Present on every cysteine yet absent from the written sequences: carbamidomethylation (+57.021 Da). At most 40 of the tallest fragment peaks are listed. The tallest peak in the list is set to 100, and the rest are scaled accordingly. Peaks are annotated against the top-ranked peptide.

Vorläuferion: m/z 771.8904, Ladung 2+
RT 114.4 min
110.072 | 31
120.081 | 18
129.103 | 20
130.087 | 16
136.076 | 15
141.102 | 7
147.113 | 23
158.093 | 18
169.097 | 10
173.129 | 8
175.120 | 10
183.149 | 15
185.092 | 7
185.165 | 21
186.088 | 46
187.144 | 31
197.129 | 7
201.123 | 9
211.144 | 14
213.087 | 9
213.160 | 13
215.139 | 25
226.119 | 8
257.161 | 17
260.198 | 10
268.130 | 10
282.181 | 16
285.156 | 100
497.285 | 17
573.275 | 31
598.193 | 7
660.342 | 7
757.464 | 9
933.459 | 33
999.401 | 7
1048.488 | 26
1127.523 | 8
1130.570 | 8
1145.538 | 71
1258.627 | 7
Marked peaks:
- y1, 175.12
- y5, 497.29
- y6, 660.34
- y8, 933.46
- y9, 1048.49
- y10, 1145.54
- y10^2, 573.28
- y11, 1258.63
- b2, 186.09
- b3, 285.16
- y10-H2O, 1127.52
- b3-NH3, 268.13
- a2, 158.09
- a3, 257.16
- internal-PA-CO, 141.10
- internal-PA, 169.10
- internal-LP-CO, 183.15
- internal-PN[Deamidated]-CO, 185.09
- internal-VL-CO, 185.17
- internal-LP, 211.14
- internal-PN[Deamidated], 213.09
- internal-VL, 213.16
- internal-PAG, 226.12
- immonium Y, 136.08
Suggested sequence: NAVLPN[Deamidated]SWYPAGPR [99%]
Elemental formula: C71H103N19O20; Calculated monoisotopic mass: 1541.7627 Da; Precursor mass error: +2.3 ppm; Intensity explained: 68%; Backbone bonds with an ion: 8 of 13; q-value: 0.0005; Protein match: Complex I-B14.7 (nduf-11, Q17512); Precursor neutral mass: 1541.766 Da; Stretches of unproven order: N1-A2, S7-W8, P10-P13

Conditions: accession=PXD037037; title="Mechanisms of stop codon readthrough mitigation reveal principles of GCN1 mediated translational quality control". Species in the dataset: Caenorhabditis elegans and Homo sapiens. Peptides were generated by digestion with trypsin. Acquired on Q Exactive HF with HCD.